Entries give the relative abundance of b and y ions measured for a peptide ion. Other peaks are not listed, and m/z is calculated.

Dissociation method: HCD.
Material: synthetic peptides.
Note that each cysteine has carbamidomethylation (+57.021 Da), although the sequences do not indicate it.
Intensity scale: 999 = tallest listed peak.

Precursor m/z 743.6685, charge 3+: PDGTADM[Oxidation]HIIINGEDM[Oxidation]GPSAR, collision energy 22
-----
175.119 : 51 [y1]
213.087 : 154 [b2]
421.161 : 179 [b8^2+]
430.241 : 51 [y4]
468.198 : 51 [y9^2+]
477.703 : 743 [b9^2+]
487.262 : 128 [y5]
525.219 : 282 [y10^2+]
534.245 : 999 [b10^2+]
557.220 : 179 [b6]
581.761 : 230 [y11^2+]
590.787 : 615 [b11^2+]
634.298 : 154 [y6]
638.304 : 128 [y12^2+]
647.808 : 615 [b12^2+]
676.319 : 77 [b13^2+]
740.840 : 307 [b14^2+]
749.325 : 256 [y7]
763.375 : 51 [y14^2+]
798.354 : 307 [b15^2+]
836.893 : 256 [y15^2+]
841.315 : 51 [b8]
871.872 : 51 [b16^2+]
878.367 : 128 [y8]
894.406 : 51 [y16^2+]
929.925 : 128 [y17^2+]
935.389 : 384 [y9]
954.399 : 128 [b9]
1008.959 : 640 [y19^2+]
1049.432 : 589 [y10]
1066.473 : 410 [y20^2+]
1067.483 : 154 [b10]
1162.516 : 512 [y11]
1180.567 : 128 [b11]
1275.600 : 333 [y12]
-----

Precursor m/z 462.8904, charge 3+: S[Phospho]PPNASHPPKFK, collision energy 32
-----
147.113 : 260 [y1]
294.181 : 160 [y2]
308.694 : 410 [y5^2+]
422.276 : 30 [y3]
456.259 : 70 [y8^2+]
513.280 : 260 [y9^2+]
519.329 : 270 [y4]
561.806 : 999 [y10^2+]
610.333 : 60 [y11^2+]
616.382 : 819 [y5]
753.441 : 90 [y6]
840.473 : 50 [y7]
911.510 : 100 [y8]
1025.553 : 80 [y9]
-----

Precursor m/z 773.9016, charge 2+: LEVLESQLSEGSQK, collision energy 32
-----
147.113 : 40 [y1]
243.134 : 999 [b2]
275.171 : 30 [y2]
342.202 : 420 [b3]
362.203 : 60 [y3]
419.225 : 180 [y4]
455.286 : 50 [b4]
548.267 : 90 [y5]
603.304 : 10 [y11^2+]
635.299 : 280 [y6]
748.384 : 160 [y7]
876.442 : 90 [y8]
963.474 : 350 [y9]
1092.517 : 290 [y10]
1205.601 : 190 [y11]
1304.669 : 100 [y12]
-----

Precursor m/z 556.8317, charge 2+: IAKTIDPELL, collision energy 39
-----
132.102 : 729 [y1]
185.128 : 330 [b2]
245.186 : 839 [y2]
313.223 : 300 [b3]
321.695 : 100 [b6^2+]
370.221 : 130 [b7^2+]
414.271 : 569 [b4]
434.742 : 30 [b8^2+]
471.281 : 140 [y4]
527.355 : 300 [b5]
586.308 : 20 [y5]
642.382 : 999 [b6]
739.435 : 70 [b7]
868.477 : 799 [b8]
928.535 : 40 [y8]
981.562 : 50 [b9]
999.572 : 20 [y9]
-----

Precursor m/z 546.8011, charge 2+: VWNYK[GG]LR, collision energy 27
-----
175.119 : 80 [y1]
286.155 : 310 [b2]
288.203 : 40 [y2]
400.198 : 60 [b3]
497.267 : 230 [y6^2+]
530.341 : 140 [y3]
693.404 : 250 [y4]
807.447 : 999 [y5]
993.526 : 150 [y6]
-----

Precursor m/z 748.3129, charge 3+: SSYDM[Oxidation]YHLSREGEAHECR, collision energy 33
-----
175.071 : 190 [b2]
175.119 : 200 [y1]
301.129 : 80 [y4^2+]
335.150 : 450 [y2]
336.648 : 40 [y5^2+]
453.162 : 110 [b4]
464.192 : 80 [y3]
572.252 : 100 [y9^2+]
601.251 : 110 [y4]
615.768 : 410 [y10^2+]
672.310 : 799 [y11^2+]
693.293 : 20 [b11^2+]
740.839 : 999 [y12^2+]
801.331 : 40 [y6]
822.371 : 629 [y13^2+]
858.352 : 140 [y7]
895.888 : 120 [y14^2+]
953.402 : 190 [y15^2+]
987.395 : 80 [y8]
1034.934 : 90 [y16^2+]
-----

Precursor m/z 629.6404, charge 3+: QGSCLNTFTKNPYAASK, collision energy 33
-----
147.113 : 260 [y1]
186.087 : 50 [b2]
234.145 : 420 [y2]
270.145 : 30 [y5^2+]
273.119 : 280 [b3]
305.182 : 290 [y3]
318.671 : 180 [y6^2+]
439.740 : 50 [y8^2+]
490.264 : 50 [y9^2+]
539.282 : 230 [y5]
563.798 : 150 [y10^2+]
614.322 : 180 [y11^2+]
636.335 : 999 [y6]
671.344 : 430 [y12^2+]
727.886 : 370 [y13^2+]
750.378 : 599 [y7]
761.325 : 30 [b7]
807.901 : 120 [y14^2+]
851.417 : 160 [y15^2+]
878.473 : 240 [y8]
879.928 : 90 [y16^2+]
979.521 : 310 [y9]
1126.589 : 140 [y10]
1227.637 : 30 [y11]
1341.680 : 40 [y12]
-----

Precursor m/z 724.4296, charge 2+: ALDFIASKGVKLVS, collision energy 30
-----
106.050 : 20 [y1]
185.128 : 400 [b2]
205.118 : 150 [y2]
300.155 : 999 [b3]
318.202 : 50 [y3]
444.779 : 30 [y9^2+]
446.297 : 190 [y4]
447.224 : 819 [b4]
501.321 : 60 [y10^2+]
545.366 : 20 [y5]
560.308 : 230 [b5]
565.832 : 40 [b11^2+]
574.856 : 190 [y11^2+]
602.387 : 120 [y6]
622.374 : 619 [b12^2+]
631.345 : 100 [b6]
632.369 : 210 [y12^2+]
671.908 : 360 [b13^2+]
688.911 : 60 [y13^2+]
718.377 : 60 [b7]
730.482 : 100 [y7]
817.514 : 260 [y8]
846.472 : 30 [b8]
888.551 : 579 [y9]
903.493 : 80 [b9]
1001.635 : 210 [y10]
1002.562 : 330 [b10]
1130.657 : 110 [b11]
1148.704 : 90 [y11]
1243.741 : 60 [b12]
1263.731 : 130 [y12]
-----

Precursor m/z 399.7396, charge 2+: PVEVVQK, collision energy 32
-----
147.113 : 380 [y1]
197.128 : 659 [b2]
275.171 : 629 [y2]
326.171 : 809 [b3]
374.240 : 509 [y3]
425.239 : 719 [b4]
473.308 : 200 [y4]
602.351 : 999 [y5]
701.419 : 609 [y6]
-----

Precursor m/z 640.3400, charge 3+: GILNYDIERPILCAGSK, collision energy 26
-----
147.113 : 120 [y1]
171.113 : 360 [b2]
234.145 : 130 [y2]
284.197 : 90 [b3]
291.166 : 190 [y3]
362.203 : 130 [y4]
501.282 : 80 [y9^2+]
522.234 : 160 [y5]
561.303 : 10 [b5]
565.803 : 120 [y10^2+]
622.345 : 370 [y11^2+]
635.318 : 130 [y6]
679.858 : 450 [y12^2+]
748.402 : 20 [y7]
761.390 : 649 [y13^2+]
818.412 : 999 [y14^2+]
845.455 : 190 [y8]
874.954 : 819 [y15^2+]
1001.556 : 90 [y9]
1130.599 : 60 [y10]
1243.683 : 40 [y11]
1358.710 : 60 [y12]
1521.773 : 20 [y13]
-----

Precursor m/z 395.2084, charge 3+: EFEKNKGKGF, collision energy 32
-----
166.086 : 749 [y1]
223.108 : 509 [y2]
277.118 : 160 [b2]
325.685 : 180 [y6^2+]
351.203 : 230 [y3]
389.732 : 430 [y7^2+]
408.224 : 999 [y4]
417.211 : 80 [b7^2+]
454.253 : 320 [y8^2+]
509.769 : 739 [b9^2+]
527.788 : 250 [y9^2+]
536.319 : 470 [y5]
650.362 : 450 [y6]
778.457 : 180 [y7]
-----

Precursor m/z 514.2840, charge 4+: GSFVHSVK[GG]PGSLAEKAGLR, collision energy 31
-----
145.061 : 70 [b2]
175.119 : 30 [y1]
272.682 : 20 [y5^2+]
292.129 : 20 [b3]
345.224 : 40 [y3]
366.880 : 90 [y11^3+]
372.722 : 30 [y7^2+]
416.262 : 90 [y4]
447.593 : 60 [y12^3+]
472.780 : 40 [y9^2+]
478.751 : 60 [b8^2+]
501.291 : 140 [y10^2+]
528.257 : 40 [b5]
544.357 : 50 [y5]
549.817 : 999 [y11^2+]
555.313 : 190 [y15^3+]
588.336 : 100 [y16^3+]
615.289 : 40 [b6]
637.358 : 230 [y17^3+]
670.886 : 100 [y12^2+]
673.399 : 70 [y6]
714.357 : 70 [b7]
720.420 : 20 [y13^2+]
744.436 : 110 [y7]
763.936 : 70 [y14^2+]
832.466 : 30 [y15^2+]
944.552 : 30 [y9]
956.495 : 20 [b8]
1001.574 : 30 [y10]
1098.627 : 40 [y11]
-----